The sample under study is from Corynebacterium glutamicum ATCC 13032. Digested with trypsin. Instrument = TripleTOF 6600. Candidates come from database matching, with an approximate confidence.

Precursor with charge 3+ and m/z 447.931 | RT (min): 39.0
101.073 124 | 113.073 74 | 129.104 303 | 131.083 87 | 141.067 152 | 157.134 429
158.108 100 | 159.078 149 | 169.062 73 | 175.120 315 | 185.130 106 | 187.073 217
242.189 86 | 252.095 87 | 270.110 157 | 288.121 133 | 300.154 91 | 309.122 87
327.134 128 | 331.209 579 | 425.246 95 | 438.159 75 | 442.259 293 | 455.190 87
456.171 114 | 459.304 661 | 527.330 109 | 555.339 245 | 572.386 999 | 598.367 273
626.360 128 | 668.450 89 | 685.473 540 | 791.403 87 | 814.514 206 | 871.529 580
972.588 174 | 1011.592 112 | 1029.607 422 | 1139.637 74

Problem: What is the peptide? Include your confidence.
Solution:
1. LAQGTGEILKGVR | 99%

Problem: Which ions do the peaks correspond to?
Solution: imm(Q) (101.07) | GT-CO internal (131.08) | GT-H2O internal (141.07) | a2 (157.13) | GT internal (159.08) | GE-H2O internal (169.06) | y1 (175.12) | b2 (185.13) | GE internal (187.07) | LK internal (242.19) | TGE-H2O internal (270.11) | TGE internal (288.12) | GEI internal (300.15) | y3 (331.21) | p-NH3+++ (442.26) | y4 (459.30) | y5 (572.39) | y6-NH3 (668.45) | y6 (685.47) | y7 (814.51) | y8 (871.53) | y9 (972.59) | b10 (1011.59) | y10 (1029.61)

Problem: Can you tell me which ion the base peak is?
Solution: m/z 572.386 represents y5, namely the last 5 residues (LKGVR), charge 1+.

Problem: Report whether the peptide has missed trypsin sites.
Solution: Yes: after K10 (1 in all).

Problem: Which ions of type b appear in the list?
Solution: b2 and b10.

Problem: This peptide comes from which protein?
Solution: 3'(2'),5-bisphosphonucleoside 3'(2')-phosphohydrolase (Cgl0845, Q8NS37), residues 14 to 26.